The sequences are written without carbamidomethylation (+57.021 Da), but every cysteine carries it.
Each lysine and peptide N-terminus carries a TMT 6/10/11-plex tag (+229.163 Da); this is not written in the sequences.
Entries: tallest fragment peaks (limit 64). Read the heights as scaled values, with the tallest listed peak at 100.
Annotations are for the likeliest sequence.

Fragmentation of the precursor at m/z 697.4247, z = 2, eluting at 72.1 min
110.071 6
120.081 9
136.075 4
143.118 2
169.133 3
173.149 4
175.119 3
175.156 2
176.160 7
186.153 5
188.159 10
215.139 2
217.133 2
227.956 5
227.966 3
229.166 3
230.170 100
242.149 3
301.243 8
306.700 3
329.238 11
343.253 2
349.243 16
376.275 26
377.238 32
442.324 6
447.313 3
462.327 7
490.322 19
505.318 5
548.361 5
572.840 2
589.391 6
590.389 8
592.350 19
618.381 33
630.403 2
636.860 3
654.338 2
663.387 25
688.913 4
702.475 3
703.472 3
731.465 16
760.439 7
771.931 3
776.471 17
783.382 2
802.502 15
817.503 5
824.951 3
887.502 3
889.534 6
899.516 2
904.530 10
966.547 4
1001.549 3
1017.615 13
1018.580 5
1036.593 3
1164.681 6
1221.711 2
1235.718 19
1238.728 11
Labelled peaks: whole tag at 230.170; b3 at 618.381; b1 at 377.238; y1 at 376.275; y4 at 663.387; b2 at 490.322; y3 at 592.350; y5 at 776.471; b4 at 731.465; a1 at 349.243; b5 at 802.502; y7 at 1017.615; y6 at 904.530; Imm-F at 120.081; a3 at 590.389; a2 at 462.327; b6 at 889.534; b7 at 1018.580; y2 at 505.318; precursor-NH3++ at 688.913; y6-NH3 at 887.502; b7-NH3 at 1001.549; a4 at 703.472; int LQ at 242.149
Interpretation: FLQLASEK (0.99)
Molecular formula: C59[13C]8H110N12[15N]2O17
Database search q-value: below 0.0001
Source protein: FI07206p (PNKP, Q9VHS0)
Residues: 434-441
Observed mass: 1392.835 Da

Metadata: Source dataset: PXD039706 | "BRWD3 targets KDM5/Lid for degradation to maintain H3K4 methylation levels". Species of origin: Drosophila melanogaster. Experimental condition: material: embryos; time: 18-24 h after egg laying; extract: anti-HA immunoprecipitation; mixed conditions: BRWD3-HA IP and Oregon-R control IP, 3 replicates each. The protein sample was treated with trypsin for digestion. These are HCD spectra acquired on Orbitrap Fusion.